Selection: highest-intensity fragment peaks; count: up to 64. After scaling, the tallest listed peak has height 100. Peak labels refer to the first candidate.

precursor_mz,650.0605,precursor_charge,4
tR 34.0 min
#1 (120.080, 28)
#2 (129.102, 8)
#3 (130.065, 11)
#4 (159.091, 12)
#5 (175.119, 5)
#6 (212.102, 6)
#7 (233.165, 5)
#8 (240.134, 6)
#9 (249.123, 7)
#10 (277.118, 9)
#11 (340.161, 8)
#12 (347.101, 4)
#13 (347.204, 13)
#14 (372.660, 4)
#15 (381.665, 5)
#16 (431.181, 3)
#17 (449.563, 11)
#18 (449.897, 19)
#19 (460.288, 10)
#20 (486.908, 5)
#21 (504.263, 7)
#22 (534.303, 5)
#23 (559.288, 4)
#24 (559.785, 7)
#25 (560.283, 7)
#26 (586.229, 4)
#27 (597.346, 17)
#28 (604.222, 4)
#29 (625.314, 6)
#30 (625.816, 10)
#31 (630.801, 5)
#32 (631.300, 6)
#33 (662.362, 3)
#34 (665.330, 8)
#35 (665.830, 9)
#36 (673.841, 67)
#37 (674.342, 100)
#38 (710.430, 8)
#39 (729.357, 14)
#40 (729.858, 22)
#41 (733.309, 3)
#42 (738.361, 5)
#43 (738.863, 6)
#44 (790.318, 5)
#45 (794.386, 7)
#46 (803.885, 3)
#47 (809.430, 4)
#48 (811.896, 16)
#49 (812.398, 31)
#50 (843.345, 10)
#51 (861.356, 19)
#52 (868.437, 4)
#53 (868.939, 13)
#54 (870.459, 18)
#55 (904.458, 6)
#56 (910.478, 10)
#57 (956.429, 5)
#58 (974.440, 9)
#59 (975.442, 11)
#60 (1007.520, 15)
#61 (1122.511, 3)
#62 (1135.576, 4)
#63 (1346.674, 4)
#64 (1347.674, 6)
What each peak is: 175.12 y1 | 347.20 y3 | 460.29 y4 | 597.35 y5 | 710.43 y6 | 870.46 y7 | 1007.52 y8 | 504.26 y8^2 | 1135.58 y9 | 625.31 y10^2 | 1346.67 y11 | 673.84 y11^2 | 449.56 y11^3 | 738.36 y12^2 | 811.90 y13^2 | 868.44 y14^2 | 790.32 b6 | 861.36 b7 | 431.18 b7^2 | 974.44 b8 | 559.29 y9-H2O^2 | 559.79 y9-NH3^2 | 665.33 y11-NH3^2 | 729.36 y12-H2O^2 | 240.13 b2-H2O | 586.23 b5-H2O | 843.35 b7-H2O | 956.43 b8-H2O | 212.10 int PN | 249.12 int FE-CO | 277.12 int FE | 340.16 int PNQ | 347.10 int GEC[Carbamidomethyl] | 120.08 imm F | 159.09 imm W | 449.90 y11^3 isotope | 560.28 y9-NH3^2 isotope | 625.82 y10^2 isotope | 665.83 y11-NH3^2 isotope | 674.34 y11^2 isotope | 729.86 y12-H2O^2 isotope | 738.86 y12^2 isotope | 812.40 y13^2 isotope | 868.94 y14^2 isotope | 975.44 b8 isotope | 1347.67 y11 isotope
Candidate: EKGEC[Carbamidomethyl]WAIFEPNQHC[Carbamidomethyl]IHITAR via the M+1 peak (strong)
Mods: carbamidomethylation on C5 and carbamidomethylation on C15
Cleavages seen: 14 of 20
Precursor neutral mass: 2596.213 Da (M+1 peak)
Order not fixed by the main ion series: E1-W6, T19-A20

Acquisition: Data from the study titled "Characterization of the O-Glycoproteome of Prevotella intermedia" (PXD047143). The sample comes from Prevotella intermedia ATCC 25611 = DSM 20706. Experimental condition: strain: ATCC 25611. Digest: trypsin. Instrument = Orbitrap Fusion Lumos.